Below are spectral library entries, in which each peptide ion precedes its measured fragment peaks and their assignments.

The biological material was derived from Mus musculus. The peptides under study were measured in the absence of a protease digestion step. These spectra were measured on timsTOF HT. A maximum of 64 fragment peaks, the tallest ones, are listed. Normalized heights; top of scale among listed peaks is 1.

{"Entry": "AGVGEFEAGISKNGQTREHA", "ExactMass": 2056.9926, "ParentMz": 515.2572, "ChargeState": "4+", "peak_mz": [187.065,215.136,231.111,231.148,249.121,270.997,272.137,277.117,311.088,330.152,429.730,455.586,457.210,460.224,463.183,467.675,471.251,483.237,487.494,493.911,503.918,505.767,506.226,511.254,519.762,520.765,543.604,549.277,555.275,559.631,564.279,571.322,581.280,591.959,599.627,605.292,610.963,612.301,613.306,614.315,621.829,626.333,640.329,640.338,640.818,642.155,649.335,659.819,676.842,677.345,684.852,696.353,726.877,740.372,740.869,749.376,749.861,764.891,798.384,799.377,822.905,912.424,915.941,1127.564], "I": [0.06,0.09,0.09,0.10,0.18,0.06,0.06,0.27,0.06,0.06,0.06,0.06,0.06,0.06,0.09,0.06,0.07,0.07,0.06,0.06,0.06,0.06,0.08,0.07,0.07,0.07,0.07,0.19,0.06,0.06,0.32,0.07,0.06,0.11,0.07,0.09,0.14,0.08,0.10,0.24,0.14,0.07,0.11,0.10,0.08,0.06,0.75,0.06,0.13,0.13,1.00,0.07,0.07,0.07,0.10,0.44,0.07,0.09,0.23,0.07,0.31,0.08,0.13,0.08], "assignment": ["","","","","","","","int. EF","","","","","","","int. GEFE","","","","","","","","","","","y9++","","","y10-H2O++","","y10++","","","y16+++","","","y17+++","y11-NH3++","y5","","","","y12-H2O++","","y12-NH3++","","y12++","","","","y13++","","","y14-H2O++","y14-NH3++","y14++","","","y7","","y15++","y8","y17++","y10"]}
Confidence: 0.99

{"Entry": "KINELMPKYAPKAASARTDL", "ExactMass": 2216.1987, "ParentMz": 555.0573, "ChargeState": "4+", "peak_mz": [285.175,340.232,357.178,391.197,453.250,460.254,468.244,468.270,479.802,480.607,485.268,489.599,490.279,495.953,496.942,497.270,513.299,514.518,515.288,519.290,519.311,523.616,527.038,540.304,543.621,546.791,550.560,550.792,550.802,551.051,567.150,572.823,575.317,580.781,581.329,586.339,591.296,594.826,598.360,602.299,616.312,631.369,632.327,632.341,634.841,643.372,648.850,653.673,662.347,662.367,685.406,691.343,697.047,702.366,729.400,733.384,744.914,744.935,804.422,810.439,927.012,932.512,989.519,1029.574], "I": [0.12,0.17,0.62,0.20,0.10,0.19,0.30,0.14,0.10,0.11,0.31,0.10,0.16,0.11,0.24,0.12,0.16,0.14,0.41,0.15,0.12,0.12,0.13,0.10,0.13,0.13,0.10,0.10,0.26,0.46,0.13,0.11,0.25,0.10,0.25,0.10,0.27,0.11,0.25,0.10,0.11,0.10,0.16,0.11,0.11,0.10,0.10,0.11,0.88,0.12,0.23,0.11,0.10,0.11,0.20,1.00,0.59,0.10,0.75,0.14,0.10,0.12,0.12,0.10], "assignment": ["","","int. INE","","","int. PKYA","b4-NH3","","","","b4","","","","y14+++","","","","y10++","b14+++","","","","","","","precursor-H2O++++","b9-NH3++","y11++","","","","y5","","b5-NH3","","","b10++","b5","","","","","y12++","b11-NH3++","","","","y6","","int. PKYAPK","","y19+++","","b6","y7","y14++","","y8","y15++","b17-NH3++","y9","","y10"]}
Confidence: 0.99

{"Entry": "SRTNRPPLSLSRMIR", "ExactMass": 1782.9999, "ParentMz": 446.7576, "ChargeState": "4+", "peak_mz": [244.139,271.961,286.079,294.172,308.169,314.231,347.192,348.183,356.697,357.193,359.198,366.954,369.169,372.198,384.817,390.565,418.730,419.244,423.198,423.250,431.748,433.270,439.254,450.261,456.270,458.076,461.771,472.300,476.255,480.618,480.945,487.238,490.299,496.273,499.606,506.292,510.915,514.292,514.299,518.701,531.998,536.271,536.816,537.326,541.267,550.955,554.976,574.321,582.650,585.346,589.297,594.654,594.826,594.840,595.335,598.364,607.826,614.355,616.815,626.873,645.352,664.870,674.430,806.445], "I": [0.24,0.19,0.18,0.30,0.26,0.18,0.25,0.24,0.20,0.22,0.18,0.26,0.19,0.31,0.18,0.32,0.26,0.24,0.19,0.38,0.23,0.34,0.43,0.20,0.39,0.20,0.29,0.24,0.36,0.18,0.26,0.20,0.24,0.31,0.24,0.26,0.21,0.25,0.71,0.20,0.22,0.21,0.99,0.66,0.20,0.18,0.24,0.24,0.19,1.00,0.31,0.26,0.33,0.19,0.24,0.18,0.20,0.24,0.21,0.21,0.31,0.19,0.23,0.20], "assignment": ["b2","","","","b5++","","","b6-NH3++","b6++","","","","","int. RTN","","y10+++","","y3","","","y7++","","","","","","b8++","","","y12+++","","","","b9-H2O++","b13+++","","","","y13+++","","","","y9++","","","","","","","y10++","","","","","","","","","","","y5-NH3","","",""]}
Confidence: 0.99